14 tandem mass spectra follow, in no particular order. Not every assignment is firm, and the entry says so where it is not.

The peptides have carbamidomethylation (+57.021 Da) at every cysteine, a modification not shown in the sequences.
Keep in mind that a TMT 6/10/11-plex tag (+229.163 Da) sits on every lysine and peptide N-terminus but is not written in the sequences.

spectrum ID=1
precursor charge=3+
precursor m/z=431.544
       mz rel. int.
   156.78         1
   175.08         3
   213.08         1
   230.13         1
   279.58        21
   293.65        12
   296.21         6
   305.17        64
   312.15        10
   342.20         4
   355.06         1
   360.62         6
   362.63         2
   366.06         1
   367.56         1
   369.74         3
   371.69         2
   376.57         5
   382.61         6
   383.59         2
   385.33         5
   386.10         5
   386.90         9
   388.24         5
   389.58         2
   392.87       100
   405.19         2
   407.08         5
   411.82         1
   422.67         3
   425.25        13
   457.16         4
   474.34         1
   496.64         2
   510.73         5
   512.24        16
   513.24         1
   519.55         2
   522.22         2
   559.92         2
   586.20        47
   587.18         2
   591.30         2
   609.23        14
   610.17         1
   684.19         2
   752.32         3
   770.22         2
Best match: SAS(ph)EPSLHR
Estimated probability: 90%
Also possible: S(ph)ASEPSLHR 10%
The fragments leave the site open.
Ion assignments (top candidate): 175.08 = y1; 312.15 = y2; 425.25 = y3; 512.24 = y4; 609.23 = y5; 305.17 = y5++; 369.74 = y6++; 388.24 = b2; 591.30 = y5-H2O; 457.16 = b3-H3PO4; 586.20 = b4-H3PO4; 293.65 = b4-H3PO4++; 342.20 = b5-H3PO4++; 510.73 = b8-H3PO4++; 513.24 = y4 M+1; 587.18 = b4-H3PO4 M+1; 610.17 = y5 M+1

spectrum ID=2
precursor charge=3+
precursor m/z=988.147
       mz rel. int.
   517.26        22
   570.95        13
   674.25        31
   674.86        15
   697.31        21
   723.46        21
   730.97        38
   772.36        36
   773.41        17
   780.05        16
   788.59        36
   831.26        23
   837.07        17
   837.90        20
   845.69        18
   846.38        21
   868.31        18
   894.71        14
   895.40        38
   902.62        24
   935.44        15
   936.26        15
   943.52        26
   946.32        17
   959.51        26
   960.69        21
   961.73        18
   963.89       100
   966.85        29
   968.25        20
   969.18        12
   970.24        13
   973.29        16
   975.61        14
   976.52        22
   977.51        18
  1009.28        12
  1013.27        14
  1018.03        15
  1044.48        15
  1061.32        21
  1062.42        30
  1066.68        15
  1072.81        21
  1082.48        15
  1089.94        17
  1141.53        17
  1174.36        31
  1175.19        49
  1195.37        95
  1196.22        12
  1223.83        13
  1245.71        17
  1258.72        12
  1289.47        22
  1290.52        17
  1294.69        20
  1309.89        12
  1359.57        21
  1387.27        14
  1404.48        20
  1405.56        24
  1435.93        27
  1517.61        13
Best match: KIS(ph)CLSFALDDLDDQADAAEAR
Estimated probability: 60%
Also possible: KISCLS(ph)FALDDLDDQADAAEAR 35%
The fragments leave the site open.
Ion assignments (top candidate): 517.26 = y5; 831.26 = y8; 946.32 = y9; 1061.32 = y10; 1174.36 = y11; 1289.47 = y12; 1404.48 = y13; 1517.61 = y14; 868.31 = y16++; 968.25 = y18++; 570.95 = b5++; 723.46 = b8++; 780.05 = b9++; 895.40 = b11++; 1066.68 = b14++; 1294.69 = b19++; 1359.57 = b20++; 674.25 = b8-H3PO4++; 730.97 = b9-H3PO4++; 788.59 = b10-H3PO4++; 902.62 = b12-H3PO4++; 1245.71 = b19-H3PO4++; 1290.52 = y12 M+1

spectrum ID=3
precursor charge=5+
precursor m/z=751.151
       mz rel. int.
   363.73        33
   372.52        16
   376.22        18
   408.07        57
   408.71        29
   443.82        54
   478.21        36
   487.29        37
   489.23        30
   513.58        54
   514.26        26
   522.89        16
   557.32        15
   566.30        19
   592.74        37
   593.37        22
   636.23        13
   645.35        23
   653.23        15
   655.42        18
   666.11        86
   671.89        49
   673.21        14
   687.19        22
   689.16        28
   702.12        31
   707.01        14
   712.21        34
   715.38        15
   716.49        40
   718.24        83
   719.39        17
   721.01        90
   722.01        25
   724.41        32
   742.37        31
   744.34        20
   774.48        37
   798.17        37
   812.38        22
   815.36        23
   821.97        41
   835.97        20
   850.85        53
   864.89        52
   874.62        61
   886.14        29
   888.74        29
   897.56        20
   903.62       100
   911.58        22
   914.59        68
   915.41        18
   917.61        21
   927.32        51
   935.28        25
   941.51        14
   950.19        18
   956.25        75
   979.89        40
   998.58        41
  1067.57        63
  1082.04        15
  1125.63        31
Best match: STAPSAAASASASAAASS(ph)PAGGGAEALELLEHCGVCR
Estimated probability: 55%
Also possible: STAPSAAASAS(ph)ASAAASSPAGGGAEALELLEHCGVCR 20%; STAPSAAASASASAAAS(ph)SPAGGGAEALELLEHCGVCR 10%; STAPSAAAS(ph)ASASAAASSPAGGGAEALELLEHCGVCR 10%
The fragments leave the site open.
Ion assignments (top candidate): 917.61 = y7; 886.14 = y16++; 950.19 = y18++; 998.58 = y19++; 666.11 = y19+++; 1082.04 = y20++; 1125.63 = y21++; 774.48 = y22+++; 798.17 = y23+++; 821.97 = y24+++; 850.85 = y25+++; 874.62 = y26+++; 903.62 = y27+++; 956.25 = y29+++; 979.89 = y30+++; 489.23 = b3; 673.21 = b5; 744.34 = b6; 815.36 = b7; 655.42 = b5-H2O; 645.35 = a5 or b13++; 927.32 = b19++ or y28+++

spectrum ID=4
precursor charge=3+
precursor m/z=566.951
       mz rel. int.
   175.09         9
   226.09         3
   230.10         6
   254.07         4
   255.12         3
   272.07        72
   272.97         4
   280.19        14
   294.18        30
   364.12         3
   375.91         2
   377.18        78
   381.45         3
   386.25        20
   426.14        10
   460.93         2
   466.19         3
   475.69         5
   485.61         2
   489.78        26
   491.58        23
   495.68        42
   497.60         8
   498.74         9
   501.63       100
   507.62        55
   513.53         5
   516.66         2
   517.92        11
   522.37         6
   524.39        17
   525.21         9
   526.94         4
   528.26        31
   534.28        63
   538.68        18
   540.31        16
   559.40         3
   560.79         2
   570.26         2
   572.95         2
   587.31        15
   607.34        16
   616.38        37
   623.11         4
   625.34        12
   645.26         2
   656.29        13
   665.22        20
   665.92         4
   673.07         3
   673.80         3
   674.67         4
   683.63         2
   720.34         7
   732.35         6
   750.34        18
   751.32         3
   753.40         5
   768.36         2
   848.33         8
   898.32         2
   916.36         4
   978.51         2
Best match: KPS(ph)PQPSS(ph)PR
Estimated probability: 95%
Also possible: none close
Ion assignments: 175.09 = y1; 272.07 = y2; 623.11 = y5; 848.33 = y7; 294.18 = b1++; 750.34 = y7-H3PO4; 753.40 = b3-H3PO4; 377.18 = b3-H3PO4++; 489.78 = b5-H3PO4++; 665.22 = b8-H3PO4++; 559.40 = a1; 426.14 = b4-H3PO4++ or b3++; 538.68 = b6-H3PO4++ or b5++; 587.31 = b1 or b6++; 534.28 = precursor-H3PO4+++

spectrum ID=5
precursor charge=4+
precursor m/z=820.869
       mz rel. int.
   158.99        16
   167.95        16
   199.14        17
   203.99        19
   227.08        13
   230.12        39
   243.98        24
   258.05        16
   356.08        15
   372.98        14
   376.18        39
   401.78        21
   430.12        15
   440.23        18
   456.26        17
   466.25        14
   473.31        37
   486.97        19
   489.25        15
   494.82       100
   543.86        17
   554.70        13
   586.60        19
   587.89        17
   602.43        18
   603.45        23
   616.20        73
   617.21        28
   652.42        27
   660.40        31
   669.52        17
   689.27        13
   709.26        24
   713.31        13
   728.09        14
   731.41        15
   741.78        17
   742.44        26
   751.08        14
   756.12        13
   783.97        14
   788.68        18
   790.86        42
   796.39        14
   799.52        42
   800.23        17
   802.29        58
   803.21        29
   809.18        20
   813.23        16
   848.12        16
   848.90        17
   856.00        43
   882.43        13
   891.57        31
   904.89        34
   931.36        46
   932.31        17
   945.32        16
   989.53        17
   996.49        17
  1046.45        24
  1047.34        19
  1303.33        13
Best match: AEGEWEDQEALDYFS(ph)DKES(ph)GK
Estimated probability: 95%
Also possible: AEGEWEDQEALDY(ph)FSDKES(ph)GK 5%
The fragments leave the site open.
Ion assignments (top candidate): 376.18 = y1; 543.86 = y5++; 989.53 = y12++; 783.97 = y15+++; 430.12 = b2; 616.20 = b4; 802.29 = b5; 931.36 = b6; 1046.45 = b7; 494.82 = y5-H3PO4++; 709.26 = y8-H3PO4++; 790.86 = y9-H3PO4++; 904.89 = y11-H3PO4++; 796.39 = precursor-H3PO4++++; 158.99 = immonium W; 617.21 = b4 M+1; 803.21 = b5 M+1; 932.31 = b6 M+1; 1047.34 = b7 M+1

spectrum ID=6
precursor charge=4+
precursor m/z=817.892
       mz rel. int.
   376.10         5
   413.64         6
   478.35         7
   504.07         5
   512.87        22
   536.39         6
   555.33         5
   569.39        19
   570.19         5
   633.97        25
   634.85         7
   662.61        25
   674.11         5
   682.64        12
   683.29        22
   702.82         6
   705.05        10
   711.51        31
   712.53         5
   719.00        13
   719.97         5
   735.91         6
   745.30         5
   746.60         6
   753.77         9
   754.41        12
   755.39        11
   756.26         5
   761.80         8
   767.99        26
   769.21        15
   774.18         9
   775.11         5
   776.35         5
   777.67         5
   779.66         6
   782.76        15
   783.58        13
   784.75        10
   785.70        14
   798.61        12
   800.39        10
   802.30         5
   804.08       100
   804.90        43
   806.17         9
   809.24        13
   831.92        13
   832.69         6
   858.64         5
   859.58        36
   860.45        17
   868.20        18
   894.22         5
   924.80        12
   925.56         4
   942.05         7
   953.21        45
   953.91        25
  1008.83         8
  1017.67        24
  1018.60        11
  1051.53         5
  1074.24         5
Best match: none found

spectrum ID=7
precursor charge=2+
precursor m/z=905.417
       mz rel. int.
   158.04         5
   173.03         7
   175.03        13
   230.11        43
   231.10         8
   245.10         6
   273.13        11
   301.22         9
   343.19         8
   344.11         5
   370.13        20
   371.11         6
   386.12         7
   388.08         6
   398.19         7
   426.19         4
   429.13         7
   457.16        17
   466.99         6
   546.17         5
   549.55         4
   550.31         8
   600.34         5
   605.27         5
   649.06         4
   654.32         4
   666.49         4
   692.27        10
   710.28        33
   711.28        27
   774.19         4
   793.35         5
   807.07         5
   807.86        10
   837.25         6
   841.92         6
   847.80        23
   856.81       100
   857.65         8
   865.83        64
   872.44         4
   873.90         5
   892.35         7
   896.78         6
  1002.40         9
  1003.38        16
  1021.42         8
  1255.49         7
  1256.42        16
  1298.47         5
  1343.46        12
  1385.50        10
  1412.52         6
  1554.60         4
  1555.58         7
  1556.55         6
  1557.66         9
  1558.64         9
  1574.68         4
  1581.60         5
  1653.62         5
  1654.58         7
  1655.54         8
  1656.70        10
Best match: ASS(ph)PGYIDSPTYSR
Estimated probability: 85%
Also possible: AS(ph)SPGYIDSPTYSR 10%
The fragments leave the site open.
Ion assignments (top candidate): 175.03 = y1; 710.28 = y6; 1255.49 = y11; 301.22 = b1; 388.08 = b2; 872.44 = b6; 1385.50 = b11; 158.04 = y1-NH3; 245.10 = y2-NH3; 605.27 = y5-H2O; 692.27 = y6-H2O; 370.13 = b2-H2O; 457.16 = b3-H3PO4; 774.19 = b6-H3PO4; 1002.40 = b8-H3PO4; 273.13 = a1; 1256.42 = a10; 856.81 = precursor-H3PO4++; 371.11 = b2-H2O M+1

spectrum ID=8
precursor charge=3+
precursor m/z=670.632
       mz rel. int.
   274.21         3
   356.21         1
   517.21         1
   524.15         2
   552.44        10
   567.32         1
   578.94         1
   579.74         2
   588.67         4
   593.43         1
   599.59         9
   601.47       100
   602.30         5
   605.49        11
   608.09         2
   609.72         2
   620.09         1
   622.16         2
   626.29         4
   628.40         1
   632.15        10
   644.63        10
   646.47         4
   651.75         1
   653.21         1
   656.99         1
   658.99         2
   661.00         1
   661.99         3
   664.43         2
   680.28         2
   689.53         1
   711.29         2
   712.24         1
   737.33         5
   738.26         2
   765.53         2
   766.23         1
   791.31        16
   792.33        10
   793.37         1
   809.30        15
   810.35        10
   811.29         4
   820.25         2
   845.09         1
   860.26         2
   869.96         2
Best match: TLS(ph)PTPS(ph)AEGYQDVR
Estimated probability: 60%
Also possible: T(ph)LSPTPS(ph)AEGYQDVR 20%; TLSPT(ph)PS(ph)AEGYQDVR 15%
The fragments leave the site open.
Ion assignments (top candidate): 274.21 = y2; 737.33 = y6; 601.47 = y10++; 809.30 = b5; 552.44 = y10-H3PO4++ or y9++; 791.31 = b5-H2O or y14-H3PO4++; 738.26 = y6 M+1; 810.35 = b5 M+1

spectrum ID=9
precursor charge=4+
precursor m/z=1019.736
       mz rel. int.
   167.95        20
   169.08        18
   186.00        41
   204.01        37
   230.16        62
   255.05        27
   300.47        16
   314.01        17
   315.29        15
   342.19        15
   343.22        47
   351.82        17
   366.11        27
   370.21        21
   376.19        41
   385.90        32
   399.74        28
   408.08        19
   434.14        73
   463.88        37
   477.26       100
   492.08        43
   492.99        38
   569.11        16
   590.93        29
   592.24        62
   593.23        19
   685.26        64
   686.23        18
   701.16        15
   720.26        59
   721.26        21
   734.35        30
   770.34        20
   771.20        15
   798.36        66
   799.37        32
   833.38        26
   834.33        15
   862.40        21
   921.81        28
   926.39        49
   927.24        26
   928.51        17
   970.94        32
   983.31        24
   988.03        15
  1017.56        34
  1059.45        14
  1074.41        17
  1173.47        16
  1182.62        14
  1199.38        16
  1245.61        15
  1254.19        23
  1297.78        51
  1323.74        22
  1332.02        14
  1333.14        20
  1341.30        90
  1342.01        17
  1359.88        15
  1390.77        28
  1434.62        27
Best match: GM(ox)PPGLQGQSVSSGSSEIKS(ph)DDEGDENLQDTK
Estimated probability: 25%
Also possible: GM(ox)PPGLQGQS(ph)VSSGSSEIKSDDEGDENLQDTK 20%; GM(ox)PPGLQGQSVSSGS(ph)SEIKSDDEGDENLQDTK 15%; GM(ox)PPGLQGQSVSSGSS(ph)EIKSDDEGDENLQDTK 15%
The fragments leave the site open.
Ion assignments (top candidate): 376.19 = y1; 477.26 = y2; 592.24 = y3; 720.26 = y4; 833.38 = y5; 434.14 = b2; 685.26 = b5; 343.22 = b5++; 798.36 = b6; 399.74 = b6++; 926.39 = b7; 1059.45 = y7-NH3; 1173.47 = y8-H2O; 1017.56 = y14-H3PO4++; 1254.19 = y19-H3PO4++; 1390.77 = y22-H3PO4++; 770.34 = a6; 983.31 = b8 or y23-H2O+++; 1297.78 = y20-H3PO4++ or b11; 1341.30 = y21-H3PO4++ or b22-H2O++; 593.23 = y3 M+1; 686.23 = b5 M+1; 721.26 = y4 M+1; 799.37 = b6 M+1; 834.33 = y5 M+1; 927.24 = b7 M+1

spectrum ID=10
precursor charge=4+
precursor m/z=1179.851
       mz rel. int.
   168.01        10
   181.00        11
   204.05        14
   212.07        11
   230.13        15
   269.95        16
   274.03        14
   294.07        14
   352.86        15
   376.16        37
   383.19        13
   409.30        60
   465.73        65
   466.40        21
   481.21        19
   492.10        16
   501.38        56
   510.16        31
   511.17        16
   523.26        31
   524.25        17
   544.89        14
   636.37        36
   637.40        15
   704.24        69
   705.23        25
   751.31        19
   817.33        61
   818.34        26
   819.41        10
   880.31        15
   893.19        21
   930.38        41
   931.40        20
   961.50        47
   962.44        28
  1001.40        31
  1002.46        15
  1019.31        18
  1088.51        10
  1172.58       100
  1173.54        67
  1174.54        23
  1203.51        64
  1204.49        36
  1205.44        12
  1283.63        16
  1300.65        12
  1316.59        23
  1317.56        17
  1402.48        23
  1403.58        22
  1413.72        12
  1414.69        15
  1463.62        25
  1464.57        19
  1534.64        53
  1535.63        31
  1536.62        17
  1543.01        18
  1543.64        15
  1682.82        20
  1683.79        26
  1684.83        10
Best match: SSANDLLASDIFAPPVSEPSGQAS(ph)PTGQPTALQPNPLDLFK
Estimated probability: 50%
Also possible: SSANDLLASDIFAPPVS(ph)EPSGQASPTGQPTALQPNPLDLFK 15%; SSANDLLASDIFAPPVSEPS(ph)GQASPTGQPTALQPNPLDLFK 15%; SSANDLLASDIFAPPVSEPSGQASPT(ph)GQPTALQPNPLDLFK 5%
The fragments leave the site open.
Ion assignments (top candidate): 523.26 = y2; 636.37 = y3; 751.31 = y4; 961.50 = y6; 481.21 = y6++; 1172.58 = y8; 1300.65 = y9; 1413.72 = y10; 1682.82 = y13; 1543.64 = y27++; 704.24 = b5; 817.33 = b6; 409.30 = b6++; 930.38 = b7; 465.73 = b7++; 1001.40 = b8; 501.38 = b8++; 1088.51 = b9; 544.89 = b9++; 1203.51 = b10; 1316.59 = b11; 1463.62 = b12; 1534.64 = b13; 1283.63 = y9-NH3; 376.16 = y1 or a2; 637.40 = y3 M+1; 705.23 = b5 M+1; 818.34 = b6 M+1; 931.40 = b7 M+1; 962.44 = y6 M+1; 1002.46 = b8 M+1; 1173.54 = y8 M+1; 1204.49 = b10 M+1; 1317.56 = b11 M+1; 1464.57 = b12 M+1; 1535.63 = b13 M+1; 1683.79 = y13 M+1

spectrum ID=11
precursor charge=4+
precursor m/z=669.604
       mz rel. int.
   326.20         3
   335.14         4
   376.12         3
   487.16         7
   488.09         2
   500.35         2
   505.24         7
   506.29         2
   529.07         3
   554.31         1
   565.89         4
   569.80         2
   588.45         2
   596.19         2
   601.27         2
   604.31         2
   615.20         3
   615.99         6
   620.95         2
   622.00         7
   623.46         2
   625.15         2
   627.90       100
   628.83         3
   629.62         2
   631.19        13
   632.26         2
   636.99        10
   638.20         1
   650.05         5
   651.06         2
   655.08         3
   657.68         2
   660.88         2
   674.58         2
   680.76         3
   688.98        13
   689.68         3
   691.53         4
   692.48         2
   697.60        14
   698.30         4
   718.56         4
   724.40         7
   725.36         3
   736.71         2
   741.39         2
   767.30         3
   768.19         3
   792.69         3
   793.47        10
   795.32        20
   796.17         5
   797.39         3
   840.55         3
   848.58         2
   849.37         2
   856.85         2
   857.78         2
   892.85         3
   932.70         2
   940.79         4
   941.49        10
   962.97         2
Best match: TSS(ph)PIPAQHAPRPYASSLEK
Estimated probability: 75%
Also possible: TS(ph)SPIPAQHAPRPYASSLEK 15%; T(ph)SSPIPAQHAPRPYASSLEK 5%
The fragments leave the site open.
Ion assignments (top candidate): 376.12 = y1; 505.24 = y2; 688.98 = y10++; 941.49 = y15++; 627.90 = y15+++; 795.32 = b5; 697.60 = b5-H3PO4 or y17+++; 506.29 = y2 M+1; 796.17 = b5 M+1

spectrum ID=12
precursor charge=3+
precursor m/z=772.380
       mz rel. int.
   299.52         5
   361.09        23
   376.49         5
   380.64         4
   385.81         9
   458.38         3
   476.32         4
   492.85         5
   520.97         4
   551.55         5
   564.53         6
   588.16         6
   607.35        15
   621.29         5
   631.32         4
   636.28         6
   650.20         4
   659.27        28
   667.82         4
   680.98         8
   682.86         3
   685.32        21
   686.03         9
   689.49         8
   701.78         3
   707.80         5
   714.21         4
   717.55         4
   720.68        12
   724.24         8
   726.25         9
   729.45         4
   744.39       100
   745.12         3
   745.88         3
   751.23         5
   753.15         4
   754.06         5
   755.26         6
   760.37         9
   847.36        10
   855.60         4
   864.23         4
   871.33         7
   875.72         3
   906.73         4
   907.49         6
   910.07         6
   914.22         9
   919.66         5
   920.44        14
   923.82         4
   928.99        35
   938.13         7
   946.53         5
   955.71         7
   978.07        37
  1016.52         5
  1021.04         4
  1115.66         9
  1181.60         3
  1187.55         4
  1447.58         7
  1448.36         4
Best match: LDRSS(ph)PYIQVLEEDWR
Estimated probability: 90%
Also possible: LDRS(ph)SPYIQVLEEDWR 5%
The fragments leave the site open.
Ion assignments (top candidate): 361.09 = y2; 476.32 = y3; 847.36 = y6; 946.53 = y7; 1187.55 = y9; 1447.58 = y11; 724.24 = y11++; 621.29 = b8++; 685.32 = b9++; 978.07 = b14++; 588.16 = y4-NH3; 938.13 = y15-H3PO4++; 385.81 = b5-H3PO4++; 636.28 = b9-H3PO4++; 686.03 = b10-H3PO4++; 871.33 = b13-H3PO4++; 928.99 = b14-H3PO4++; 726.25 = b10-NH3++ or b10-H2O++; 920.44 = b13++ or y14-H2O++

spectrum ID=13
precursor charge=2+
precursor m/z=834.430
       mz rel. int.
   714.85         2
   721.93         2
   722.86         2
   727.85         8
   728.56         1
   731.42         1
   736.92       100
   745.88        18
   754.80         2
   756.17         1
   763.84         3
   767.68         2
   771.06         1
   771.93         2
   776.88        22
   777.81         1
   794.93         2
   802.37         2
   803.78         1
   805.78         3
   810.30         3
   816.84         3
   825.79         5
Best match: unknown

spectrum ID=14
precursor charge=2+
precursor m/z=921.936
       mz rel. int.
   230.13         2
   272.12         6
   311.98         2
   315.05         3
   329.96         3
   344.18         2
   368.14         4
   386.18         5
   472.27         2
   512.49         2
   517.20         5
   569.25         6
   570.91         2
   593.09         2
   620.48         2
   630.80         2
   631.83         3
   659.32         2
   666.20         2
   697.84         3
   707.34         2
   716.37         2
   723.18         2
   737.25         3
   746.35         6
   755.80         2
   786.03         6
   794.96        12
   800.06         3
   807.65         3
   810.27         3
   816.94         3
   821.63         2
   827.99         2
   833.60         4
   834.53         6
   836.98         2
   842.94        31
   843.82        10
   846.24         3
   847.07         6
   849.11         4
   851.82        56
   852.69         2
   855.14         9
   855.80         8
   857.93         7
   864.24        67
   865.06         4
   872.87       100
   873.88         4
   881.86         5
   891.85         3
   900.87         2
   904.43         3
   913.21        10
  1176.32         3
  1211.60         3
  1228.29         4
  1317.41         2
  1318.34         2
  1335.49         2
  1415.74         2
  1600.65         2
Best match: no reliable match

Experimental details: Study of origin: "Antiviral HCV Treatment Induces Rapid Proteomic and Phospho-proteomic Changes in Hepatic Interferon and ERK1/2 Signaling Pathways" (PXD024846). The sample originates from Homo sapiens. The study asks how the liver proteome and phosphoproteome change when chronic hepatitis C is treated with direct-acting antivirals. Paired liver biopsies from 8 patients, taken before and immediately after treatment, were TMT-labelled and analysed for global proteins and phosphopeptides. Spectra were acquired on Orbitrap Fusion. Fragments were measured at unit resolution, so match them within 0.5 m/z.